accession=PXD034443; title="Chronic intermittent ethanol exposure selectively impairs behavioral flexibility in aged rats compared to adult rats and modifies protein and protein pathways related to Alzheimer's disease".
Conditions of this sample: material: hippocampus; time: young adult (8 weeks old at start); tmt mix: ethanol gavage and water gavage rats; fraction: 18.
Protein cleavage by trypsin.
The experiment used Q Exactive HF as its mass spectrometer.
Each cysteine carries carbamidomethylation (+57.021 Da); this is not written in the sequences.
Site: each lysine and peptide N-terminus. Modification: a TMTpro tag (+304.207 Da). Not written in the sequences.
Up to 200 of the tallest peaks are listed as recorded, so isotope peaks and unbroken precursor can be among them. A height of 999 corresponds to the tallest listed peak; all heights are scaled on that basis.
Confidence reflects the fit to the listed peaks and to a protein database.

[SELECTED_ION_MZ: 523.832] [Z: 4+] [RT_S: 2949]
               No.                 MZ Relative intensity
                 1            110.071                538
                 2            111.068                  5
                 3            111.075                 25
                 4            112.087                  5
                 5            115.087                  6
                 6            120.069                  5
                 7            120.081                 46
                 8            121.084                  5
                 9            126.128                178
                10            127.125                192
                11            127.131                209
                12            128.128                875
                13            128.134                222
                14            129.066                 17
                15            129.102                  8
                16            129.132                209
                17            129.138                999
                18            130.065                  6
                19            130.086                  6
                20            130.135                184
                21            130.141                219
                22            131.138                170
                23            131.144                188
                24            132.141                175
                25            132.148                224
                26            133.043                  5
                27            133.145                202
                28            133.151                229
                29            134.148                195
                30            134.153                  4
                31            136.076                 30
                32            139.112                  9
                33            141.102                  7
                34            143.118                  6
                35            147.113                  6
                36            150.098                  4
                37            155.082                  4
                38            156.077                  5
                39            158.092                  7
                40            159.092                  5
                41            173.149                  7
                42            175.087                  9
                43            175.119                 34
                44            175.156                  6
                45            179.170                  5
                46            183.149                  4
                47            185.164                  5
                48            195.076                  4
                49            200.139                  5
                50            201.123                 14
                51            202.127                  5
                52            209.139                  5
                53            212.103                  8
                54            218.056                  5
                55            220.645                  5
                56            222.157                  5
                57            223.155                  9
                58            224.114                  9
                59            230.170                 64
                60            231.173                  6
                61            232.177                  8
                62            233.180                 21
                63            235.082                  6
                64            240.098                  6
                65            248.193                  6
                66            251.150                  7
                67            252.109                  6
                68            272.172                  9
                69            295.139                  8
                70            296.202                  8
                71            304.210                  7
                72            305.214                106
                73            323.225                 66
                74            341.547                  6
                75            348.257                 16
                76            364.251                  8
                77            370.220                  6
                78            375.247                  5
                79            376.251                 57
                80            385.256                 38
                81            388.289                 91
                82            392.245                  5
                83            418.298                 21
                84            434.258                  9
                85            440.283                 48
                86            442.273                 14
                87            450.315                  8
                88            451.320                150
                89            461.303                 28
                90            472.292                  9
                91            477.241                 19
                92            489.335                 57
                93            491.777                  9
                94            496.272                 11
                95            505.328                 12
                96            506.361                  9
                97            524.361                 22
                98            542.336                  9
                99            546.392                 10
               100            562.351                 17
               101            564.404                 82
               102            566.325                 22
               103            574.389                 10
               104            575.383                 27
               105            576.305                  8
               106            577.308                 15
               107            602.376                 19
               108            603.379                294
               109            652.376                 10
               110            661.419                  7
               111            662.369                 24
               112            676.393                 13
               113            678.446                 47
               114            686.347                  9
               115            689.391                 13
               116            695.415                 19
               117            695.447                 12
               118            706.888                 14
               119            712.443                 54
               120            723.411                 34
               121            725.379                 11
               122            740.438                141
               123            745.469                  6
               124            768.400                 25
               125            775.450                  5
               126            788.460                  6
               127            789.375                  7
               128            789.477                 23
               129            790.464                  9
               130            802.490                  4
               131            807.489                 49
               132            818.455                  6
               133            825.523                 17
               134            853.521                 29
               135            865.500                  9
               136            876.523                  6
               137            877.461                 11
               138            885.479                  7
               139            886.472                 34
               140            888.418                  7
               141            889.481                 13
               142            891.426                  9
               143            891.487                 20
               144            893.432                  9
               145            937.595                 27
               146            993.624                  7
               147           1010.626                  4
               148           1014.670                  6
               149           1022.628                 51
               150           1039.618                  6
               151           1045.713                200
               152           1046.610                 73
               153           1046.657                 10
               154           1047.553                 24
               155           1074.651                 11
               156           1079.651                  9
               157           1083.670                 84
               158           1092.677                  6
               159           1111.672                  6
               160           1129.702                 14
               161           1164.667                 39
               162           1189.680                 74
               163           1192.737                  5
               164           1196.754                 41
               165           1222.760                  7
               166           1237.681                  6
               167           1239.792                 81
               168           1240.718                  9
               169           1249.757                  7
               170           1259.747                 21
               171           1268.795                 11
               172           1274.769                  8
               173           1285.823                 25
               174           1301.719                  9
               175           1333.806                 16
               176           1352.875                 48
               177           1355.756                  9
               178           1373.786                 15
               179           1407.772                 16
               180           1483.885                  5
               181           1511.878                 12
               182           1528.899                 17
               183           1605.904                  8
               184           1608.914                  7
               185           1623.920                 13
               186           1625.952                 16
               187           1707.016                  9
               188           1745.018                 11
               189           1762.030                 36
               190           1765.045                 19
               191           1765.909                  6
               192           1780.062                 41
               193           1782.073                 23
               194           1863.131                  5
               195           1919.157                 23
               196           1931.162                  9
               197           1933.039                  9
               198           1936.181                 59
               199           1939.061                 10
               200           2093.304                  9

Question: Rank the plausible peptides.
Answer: ALNHLKENLK
Est. probability: 0.99

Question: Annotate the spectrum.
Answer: {"129.14": "reporter ion", "128.13": "reporter ion", "110.07": "H immonium", "603.38": "b3", "133.15": "reporter ion", "132.15": "reporter ion", "128.13": "reporter ion", "130.14": "reporter ion", "127.13": "reporter ion", "129.13": "reporter ion", "133.15": "reporter ion", "134.15": "reporter ion", "127.13": "reporter ion", "131.14": "reporter ion", "130.14": "reporter ion", "126.13": "reporter ion", "132.14": "reporter ion", "131.14": "reporter ion", "451.32": "y1", "740.44": "b4", "305.21": "intact tag", "564.40": "y2", "1239.79": "y5", "489.34": "b2", "376.25": "b1", "712.44": "a4", "807.49": "y4", "1352.88": "y6", "678.45": "y3", "723.41": "b4-NH3", "853.52": "b5", "575.38": "a3", "111.08": "H immonium iso1", "1285.82": "b6", "789.48": "y4-H2O", "562.35": "int. KE", "825.52": "a5", "1528.90": "b8", "348.26": "a1", "676.39": "int. KEN", "1511.88": "b8-NH3", "1268.80": "b6-NH3", "1046.66": "precursor++", "546.39": "y2-H2O", "223.16": "int. HL-CO", "790.46": "y4-NH3", "224.11": "int. NH-CO", "472.29": "b7+++", "661.42": "y3-NH3", "1222.76": "y5-NH3", "251.15": "int. HL", "745.47": "y7++", "252.11": "int. NH", "802.49": "y8++", "134.15": "reporter ion"}

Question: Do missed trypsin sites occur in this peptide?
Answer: 1, located after K6.

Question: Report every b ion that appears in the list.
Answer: b1, b2, b3, b4, b5, b6, b7 and b8.